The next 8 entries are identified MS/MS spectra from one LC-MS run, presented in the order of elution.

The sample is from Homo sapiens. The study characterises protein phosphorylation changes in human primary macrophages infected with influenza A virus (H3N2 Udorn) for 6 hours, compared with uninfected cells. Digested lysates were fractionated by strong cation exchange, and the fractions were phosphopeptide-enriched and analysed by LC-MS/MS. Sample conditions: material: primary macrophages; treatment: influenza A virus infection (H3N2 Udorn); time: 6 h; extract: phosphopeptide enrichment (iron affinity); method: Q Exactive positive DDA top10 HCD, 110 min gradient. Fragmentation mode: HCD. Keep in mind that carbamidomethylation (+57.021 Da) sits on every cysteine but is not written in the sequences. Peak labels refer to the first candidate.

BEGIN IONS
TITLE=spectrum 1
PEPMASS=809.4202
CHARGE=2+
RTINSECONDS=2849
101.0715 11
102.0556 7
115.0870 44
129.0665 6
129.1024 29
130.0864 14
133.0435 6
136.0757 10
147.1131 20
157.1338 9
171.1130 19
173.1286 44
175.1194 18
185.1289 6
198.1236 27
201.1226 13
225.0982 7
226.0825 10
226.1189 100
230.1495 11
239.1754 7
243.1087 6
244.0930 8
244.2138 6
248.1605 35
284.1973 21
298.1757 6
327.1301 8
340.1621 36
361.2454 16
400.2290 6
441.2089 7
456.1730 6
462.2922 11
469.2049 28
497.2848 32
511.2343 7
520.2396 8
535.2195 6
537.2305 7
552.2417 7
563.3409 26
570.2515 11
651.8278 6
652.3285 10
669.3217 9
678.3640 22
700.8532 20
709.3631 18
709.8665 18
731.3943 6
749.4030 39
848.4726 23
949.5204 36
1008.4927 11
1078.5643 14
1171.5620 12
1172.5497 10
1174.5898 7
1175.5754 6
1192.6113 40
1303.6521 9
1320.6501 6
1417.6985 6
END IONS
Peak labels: y1 +K at 147.1131; y2 +T at 248.1605; y3 +L at 361.2454; y4 +T at 462.2922; y5 +T at 563.3409; y6 +D at 678.3640; y7 +A at 749.4030; y8 +V at 848.4726; y9 +T at 949.5204; y10 +E at 1078.5643; y11 +N at 1192.6113; y13 2+ +PQ at 709.3631; b2 +SL at 201.1226; b3 +P at 298.1757; b6 +QNE at 669.3217; y1-H2O at 129.1024; y1-NH3 at 130.0864; y2-H2O at 230.1495; y7-H2O at 731.3943; y11-H2O at 1174.5898; y11-NH3 at 1175.5754; y12-H2O 2+ at 651.8278; y12-NH3 2+ at 652.3285; y13-NH3 2+ at 700.8532; a2 at 173.1286; internal-VA at 171.1130; internal-PQ-CO at 198.1236; internal-NE-H2O at 226.0825; internal-PQ at 226.1189; internal-QN at 243.1087; internal-NE at 244.0930; internal-PQN at 340.1621; internal-PQNE at 469.2049; internal-PQNET at 570.2515; immonium Q at 101.0715; immonium E at 102.0556; y13 2+ isotope at 709.8665
Leading candidate: SLPQNETVADTTLTK [99%]
Modified residues: none
Elemental formula: C68H116N18O27
Theoretical neutral mass: 1616.8257 Da
Mass error: +0.1 ppm
Intensity explained: 73%
Precursor neutral mass: 1616.826 Da

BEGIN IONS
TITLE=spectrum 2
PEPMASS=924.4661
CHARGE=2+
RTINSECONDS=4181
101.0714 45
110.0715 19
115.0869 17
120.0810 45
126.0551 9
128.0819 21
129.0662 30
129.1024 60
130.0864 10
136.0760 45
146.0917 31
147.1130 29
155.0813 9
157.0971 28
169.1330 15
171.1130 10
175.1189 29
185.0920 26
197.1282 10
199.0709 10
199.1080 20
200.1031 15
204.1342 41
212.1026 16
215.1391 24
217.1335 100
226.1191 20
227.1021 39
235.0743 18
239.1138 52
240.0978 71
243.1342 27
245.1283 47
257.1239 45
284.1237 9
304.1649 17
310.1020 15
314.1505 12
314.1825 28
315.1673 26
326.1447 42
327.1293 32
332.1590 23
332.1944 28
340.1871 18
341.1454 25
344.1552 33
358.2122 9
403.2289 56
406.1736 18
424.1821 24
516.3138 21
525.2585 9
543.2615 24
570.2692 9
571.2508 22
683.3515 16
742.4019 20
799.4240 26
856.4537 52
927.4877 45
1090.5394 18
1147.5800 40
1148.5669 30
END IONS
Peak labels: y1 +K at 147.1130; y2 +G at 204.1342; y3 +Q at 332.1944; y4 +A at 403.2289; y5 +L at 516.3138; y7 +PE at 742.4019; y8 +G at 799.4240; y9 +G at 856.4537; y10 +A at 927.4877; y11 +Y at 1090.5394; y12 +G at 1147.5800; b2 +QQ at 257.1239; b3 +S at 344.1552; y1-H2O at 129.1024; y1-NH3 at 130.0864; y3-H2O at 314.1825; y3-NH3 at 315.1673; b2-H2O at 239.1138; b2-NH3 at 240.0978; b3-H2O at 326.1447; b3-NH3 at 327.1293; b4-NH3 at 424.1821; b5-H2O at 570.2692; b5-NH3 at 571.2508; b6-H2O at 683.3515; a1 at 101.0714; internal-AG at 129.0662; internal-GP at 155.0813; internal-SP-CO at 157.0971; internal-LG at 171.1130; internal-SP at 185.0920; internal-PE-CO at 199.1080; internal-AQ at 200.1031; internal-GGP at 212.1026; internal-EL-CO at 215.1391; internal-PF-CO at 217.1335; internal-PE at 227.1021; internal-EL at 243.1342; internal-PF at 245.1283; internal-GPE at 284.1237; internal-SPF-H2O at 314.1505; internal-SPF at 332.1590; internal-PEL at 340.1871; internal-GGPE at 341.1454; internal-PFL at 358.2122; immonium F at 120.0810; immonium Y at 136.0760
Leading candidate: QQSPFLGYAGGPELAQGK [99%]
Modified residues: none
Elemental formula: C83H126N22O26
Theoretical neutral mass: 1846.9214 Da
Mass error: -2.0 ppm
Intensity explained: 83%
Precursor neutral mass: 1846.918 Da

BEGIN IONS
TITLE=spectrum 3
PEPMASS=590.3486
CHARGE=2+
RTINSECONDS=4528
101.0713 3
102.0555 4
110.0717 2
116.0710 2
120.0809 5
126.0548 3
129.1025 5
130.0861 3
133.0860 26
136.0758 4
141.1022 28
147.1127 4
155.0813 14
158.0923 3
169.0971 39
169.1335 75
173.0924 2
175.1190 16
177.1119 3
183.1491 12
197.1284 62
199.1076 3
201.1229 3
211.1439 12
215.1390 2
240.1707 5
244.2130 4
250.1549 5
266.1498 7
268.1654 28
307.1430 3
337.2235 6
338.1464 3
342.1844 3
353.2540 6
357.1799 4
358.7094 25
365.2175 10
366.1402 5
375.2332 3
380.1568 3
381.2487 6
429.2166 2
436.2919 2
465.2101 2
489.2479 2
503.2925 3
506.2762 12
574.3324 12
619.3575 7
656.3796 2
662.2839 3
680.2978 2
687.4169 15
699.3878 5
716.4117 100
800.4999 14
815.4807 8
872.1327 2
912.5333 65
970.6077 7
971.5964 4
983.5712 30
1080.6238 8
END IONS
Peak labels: y1 +R at 175.1190; y3 +SL at 375.2332; y4 +M at 506.2762; y5 +L at 619.3575; y6 +P at 716.4117; y6 2+ at 358.7094; y7 +V at 815.4807; y8 +P at 912.5333; y9 +A at 983.5712; y10 +P at 1080.6238; b2 +VP at 197.1284; b3 +A at 268.1654; b4 +P at 365.2175; y1-NH3 at 158.0923; y4-NH3 at 489.2479; y6-NH3 at 699.3878; b3-H2O at 250.1549; a2 at 169.1335; a3 at 240.1707; a4 at 337.2235; internal-PA-CO at 141.1022; internal-PA at 169.0971; internal-PL-CO at 183.1491; internal-SL at 201.1229; internal-PL at 211.1439; internal-PAP at 266.1498; internal-PLM at 342.1844; internal-PLMS at 429.2166
Leading candidate: VPAPVPLMSLR [99%]
Modified residues: none
Elemental formula: C54H94N14O13S
Theoretical neutral mass: 1178.6846 Da
Mass error: -1.6 ppm
Intensity explained: 75%
Precursor neutral mass: 1178.683 Da

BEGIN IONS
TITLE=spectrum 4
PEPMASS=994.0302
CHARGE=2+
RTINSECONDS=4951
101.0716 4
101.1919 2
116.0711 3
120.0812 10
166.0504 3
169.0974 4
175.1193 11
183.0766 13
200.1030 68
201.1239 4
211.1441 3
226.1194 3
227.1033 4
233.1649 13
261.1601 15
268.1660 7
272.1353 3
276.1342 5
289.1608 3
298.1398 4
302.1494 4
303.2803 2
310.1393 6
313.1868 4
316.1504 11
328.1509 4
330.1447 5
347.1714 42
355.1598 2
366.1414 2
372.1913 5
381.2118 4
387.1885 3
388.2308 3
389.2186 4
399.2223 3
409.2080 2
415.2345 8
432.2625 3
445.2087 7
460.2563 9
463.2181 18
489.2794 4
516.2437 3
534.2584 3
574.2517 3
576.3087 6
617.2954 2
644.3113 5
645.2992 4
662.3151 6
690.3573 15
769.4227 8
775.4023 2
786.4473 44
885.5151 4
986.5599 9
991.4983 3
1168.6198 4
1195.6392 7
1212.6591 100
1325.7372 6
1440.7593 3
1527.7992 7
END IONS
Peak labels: y1 +R at 175.1193; y2 +N at 289.1608; y3 +V at 388.2308; y4 +T at 489.2794; y5 +S at 576.3087; y7 +PL at 786.4473; y8 +V at 885.5151; y9 +T at 986.5599; y11 +PE at 1212.6591; y12 +I at 1325.7372; y13 +D at 1440.7593; y14 +S at 1527.7992; b2 +AQ at 200.1030; b3 +F at 347.1714; b4 +L at 460.2563; b6 +SD at 662.3151; b7 +I at 775.4023; y2-NH3 at 272.1353; y7-NH3 at 769.4227; y11-NH3 at 1195.6392; b2-NH3 at 183.0766; b3-NH3 at 330.1447; b6-H2O at 644.3113; a4 at 432.2625; internal-LS at 201.1239; internal-IP at 211.1441; internal-PE at 227.1033; internal-FL-CO at 233.1649; internal-FL at 261.1601; internal-QF at 276.1342; internal-LSD-H2O at 298.1398; internal-PET-H2O at 310.1393; internal-LSD at 316.1504; internal-PET at 328.1509; internal-QFL at 389.2186; internal-PLST at 399.2223; internal-FLSD at 463.2181; immonium Q at 101.0716; immonium F at 120.0812
Leading candidate: AQFLSDIPETVPLSTVNR [99%]
Modified residues: none
Elemental formula: C88H143N23O29
Theoretical neutral mass: 1986.0422 Da
Mass error: +1.8 ppm
Intensity explained: 82%
Precursor neutral mass: 1986.046 Da

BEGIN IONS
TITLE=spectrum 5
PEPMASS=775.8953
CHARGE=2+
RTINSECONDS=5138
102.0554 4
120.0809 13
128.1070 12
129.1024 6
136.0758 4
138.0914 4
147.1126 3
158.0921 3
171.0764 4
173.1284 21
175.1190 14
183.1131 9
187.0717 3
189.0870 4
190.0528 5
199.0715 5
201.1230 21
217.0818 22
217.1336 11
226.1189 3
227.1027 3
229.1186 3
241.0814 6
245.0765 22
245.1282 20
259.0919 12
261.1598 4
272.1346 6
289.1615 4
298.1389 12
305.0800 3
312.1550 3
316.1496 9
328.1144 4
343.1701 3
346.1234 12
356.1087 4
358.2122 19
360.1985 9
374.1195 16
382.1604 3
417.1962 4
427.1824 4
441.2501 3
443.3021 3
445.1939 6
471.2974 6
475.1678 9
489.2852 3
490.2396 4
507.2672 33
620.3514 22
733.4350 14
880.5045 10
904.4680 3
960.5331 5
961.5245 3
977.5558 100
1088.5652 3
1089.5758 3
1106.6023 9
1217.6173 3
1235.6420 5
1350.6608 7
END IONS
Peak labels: y1 +R at 175.1190; y2 +N at 289.1615; y3 +A at 360.1985; y4 +F at 507.2672; y5 +I at 620.3514; y6 +L at 733.4350; y7 +F at 880.5045; y8 +P at 977.5558; y8 2+ at 489.2852; y9 +E at 1106.6023; y10 +E at 1235.6420; y11 +D at 1350.6608; b2 +VT at 201.1230; b3 +D at 316.1496; b4 +E at 445.1939; y1-NH3 at 158.0921; y2-NH3 at 272.1346; y3-NH3 at 343.1701; y4-NH3 at 490.2396; y8-NH3 at 960.5331; y9-NH3 at 1089.5758; b2-H2O at 183.1131; b3-H2O at 298.1389; b4-H2O at 427.1824; a2 at 173.1284; a4 at 417.1962; internal-TD-CO at 189.0870; internal-TD-H2O at 199.0715; internal-TD at 217.0818; internal-PF-CO at 217.1336; internal-EP at 227.1027; internal-EE-H2O at 241.0814; internal-DE at 245.0765; internal-PF at 245.1282; internal-EE at 259.0919; internal-FL at 261.1598; internal-TDE-H2O at 328.1144; internal-TDE at 346.1234; internal-DEE-H2O at 356.1087; internal-PFL at 358.2122; internal-DEE at 374.1195; internal-PFLI at 471.2974; internal-TDEE at 475.1678; immonium E at 102.0554; immonium F at 120.0809
Leading candidate: VTDEEPFLIFANR [99%]
Modified residues: none
Elemental formula: C71H107N17O22
Theoretical neutral mass: 1549.7777 Da
Mass error: -1.0 ppm
Intensity explained: 88%
Precursor neutral mass: 1549.776 Da

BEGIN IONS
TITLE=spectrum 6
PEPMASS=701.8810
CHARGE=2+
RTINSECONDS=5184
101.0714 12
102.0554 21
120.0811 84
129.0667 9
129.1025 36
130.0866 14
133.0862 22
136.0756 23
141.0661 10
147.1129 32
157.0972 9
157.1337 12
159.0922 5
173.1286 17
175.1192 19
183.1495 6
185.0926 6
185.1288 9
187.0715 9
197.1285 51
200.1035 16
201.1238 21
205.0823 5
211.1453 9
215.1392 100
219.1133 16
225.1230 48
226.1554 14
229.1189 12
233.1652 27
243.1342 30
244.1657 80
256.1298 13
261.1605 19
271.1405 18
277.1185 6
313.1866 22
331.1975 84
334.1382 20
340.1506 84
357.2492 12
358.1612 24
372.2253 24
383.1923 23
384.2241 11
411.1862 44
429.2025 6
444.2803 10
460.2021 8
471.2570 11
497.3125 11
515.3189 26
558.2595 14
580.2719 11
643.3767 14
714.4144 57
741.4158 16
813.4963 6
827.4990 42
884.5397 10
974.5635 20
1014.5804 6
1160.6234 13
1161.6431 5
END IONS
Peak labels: y1 +K at 147.1129; y2 +P at 244.1657; y3 +S at 331.1975; y4 +L at 444.2803; y5 +A at 515.3189; y6 +Q at 643.3767; y7 +A at 714.4144; y8 +L at 827.4990; y9 +F at 974.5635; y11 +DA at 1160.6234; b2 +EL at 243.1342; b3 +D at 358.1612; b4 +A at 429.2025; y1-H2O at 129.1025; y1-NH3 at 130.0866; y2-H2O at 226.1554; y3-H2O at 313.1866; y5-H2O at 497.3125; b2-H2O at 225.1230; b3-H2O at 340.1506; b4-H2O at 411.1862; b5-H2O at 558.2595; a1 at 102.0554; a2 at 215.1392; internal-SP-CO at 157.0972; internal-LA-CO at 157.1337; internal-LS-CO at 173.1286; internal-SP at 185.0926; internal-LA at 185.1288; internal-DA at 187.0715; internal-AQ at 200.1035; internal-LS at 201.1238; internal-AF at 219.1133; internal-LD at 229.1189; internal-FL-CO at 233.1652; internal-FL at 261.1605; internal-AQA at 271.1405; internal-DAF at 334.1382; internal-LAQA at 384.2241; immonium Q at 101.0714; immonium F at 120.0811
Leading candidate: ELDAFLAQALSPK [99%]
Modified residues: none
Elemental formula: C64H103N15O20
Theoretical neutral mass: 1401.7504 Da
Mass error: -2.1 ppm
Intensity explained: 79%
Precursor neutral mass: 1401.747 Da

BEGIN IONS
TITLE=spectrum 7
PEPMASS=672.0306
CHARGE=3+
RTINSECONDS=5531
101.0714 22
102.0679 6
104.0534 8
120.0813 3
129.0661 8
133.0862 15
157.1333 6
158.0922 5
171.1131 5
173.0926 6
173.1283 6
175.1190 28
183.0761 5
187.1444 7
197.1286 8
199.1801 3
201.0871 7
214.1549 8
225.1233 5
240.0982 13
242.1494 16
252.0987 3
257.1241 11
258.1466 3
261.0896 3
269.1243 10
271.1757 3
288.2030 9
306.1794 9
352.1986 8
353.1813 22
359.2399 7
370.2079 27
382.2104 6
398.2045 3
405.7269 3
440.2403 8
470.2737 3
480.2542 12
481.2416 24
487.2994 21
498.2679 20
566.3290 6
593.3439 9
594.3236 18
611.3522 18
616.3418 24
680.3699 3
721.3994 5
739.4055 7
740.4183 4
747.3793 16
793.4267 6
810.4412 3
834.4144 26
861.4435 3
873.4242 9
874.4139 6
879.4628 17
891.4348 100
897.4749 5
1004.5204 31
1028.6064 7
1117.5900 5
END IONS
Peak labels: y1 +R at 175.1190; y2 +L at 288.2030; y3 +A at 359.2399; y4 +Q at 487.2994; y5 +E at 616.3418; y6 +M at 747.3793; y7 +S at 834.4144; y8 +G at 891.4348; y9 +L at 1004.5204; y10 +L at 1117.5900; b2 +QL at 242.1494; b3 +Q at 370.2079; b4 +Q at 498.2679; b5 +I at 611.3522; b6 +Q at 739.4055; b7 +A at 810.4412; b8 +S at 897.4749; y1-NH3 at 158.0922; y2-NH3 at 271.1757; y4-NH3 at 470.2737; y8-H2O at 873.4242; y8-NH3 at 874.4139; b2-NH3 at 225.1233; b3-H2O at 352.1986; b3-NH3 at 353.1813; b4-H2O at 480.2542; b4-NH3 at 481.2416; b5-H2O at 593.3439; b5-NH3 at 594.3236; b6-H2O at 721.3994; b7-NH3 at 793.4267; b8-H2O at 879.4628; a1 at 101.0714; a2 at 214.1549; internal-LG at 171.1131; internal-QQ at 257.1241; internal-LGS at 258.1466; internal-ME at 261.0896; immonium M at 104.0534
Leading candidate: QLQQIQASLLGSMEQALR [99%]
Modified residues: none
Elemental formula: C85H148N26O28S
Theoretical neutral mass: 2013.0677 Da
Mass error: +1.1 ppm
Intensity explained: 79%
Precursor neutral mass: 2013.070 Da

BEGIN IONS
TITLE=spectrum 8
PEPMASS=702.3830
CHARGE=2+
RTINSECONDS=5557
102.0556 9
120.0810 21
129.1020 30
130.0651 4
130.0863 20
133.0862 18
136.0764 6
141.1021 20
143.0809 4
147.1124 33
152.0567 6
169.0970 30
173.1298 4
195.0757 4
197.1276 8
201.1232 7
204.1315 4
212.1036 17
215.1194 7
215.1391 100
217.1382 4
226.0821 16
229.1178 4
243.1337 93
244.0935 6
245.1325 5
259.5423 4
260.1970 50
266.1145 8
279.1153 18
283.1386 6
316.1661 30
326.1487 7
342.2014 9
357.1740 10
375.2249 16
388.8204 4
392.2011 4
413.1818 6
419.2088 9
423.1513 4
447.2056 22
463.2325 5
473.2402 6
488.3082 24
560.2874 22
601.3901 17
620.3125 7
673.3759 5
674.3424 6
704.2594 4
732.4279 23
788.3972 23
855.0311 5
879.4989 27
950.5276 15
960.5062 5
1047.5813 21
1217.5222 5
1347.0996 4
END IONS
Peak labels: y1 +K at 147.1124; y2 +L at 260.1970; y3 +D at 375.2249; y4 +L at 488.3082; y5 +L at 601.3901; y6 +M at 732.4279; y7 +F at 879.4989; y8 +A at 950.5276; y9 +P at 1047.5813; b2 +LE at 243.1337; b3 +N at 357.1740; y1-H2O at 129.1020; y1-NH3 at 130.0863; a2 at 215.1391; internal-PA-CO at 141.1021; internal-PA at 169.0970; internal-LD-CO at 201.1232; internal-NP at 212.1036; internal-ML-CO at 217.1382; internal-EN-H2O at 226.0821; internal-LD at 229.1178; internal-EN at 244.0935; internal-ML at 245.1325; internal-FM at 279.1153; internal-NPA at 283.1386; internal-PAF at 316.1661; internal-LLD at 342.2014; internal-FML at 392.2011; internal-PAFM at 447.2056; internal-AFML at 463.2325; internal-MLLD at 473.2402; internal-PAFML at 560.2874; internal-PAFMLL at 673.3759; immonium E at 102.0556; immonium F at 120.0810
Leading candidate: LENPAFMLLDLK [99%]
Modified residues: none
Elemental formula: C65H106N14O18S
Theoretical neutral mass: 1402.7530 Da
Mass error: -1.1 ppm
Intensity explained: 82%
Precursor neutral mass: 1402.751 Da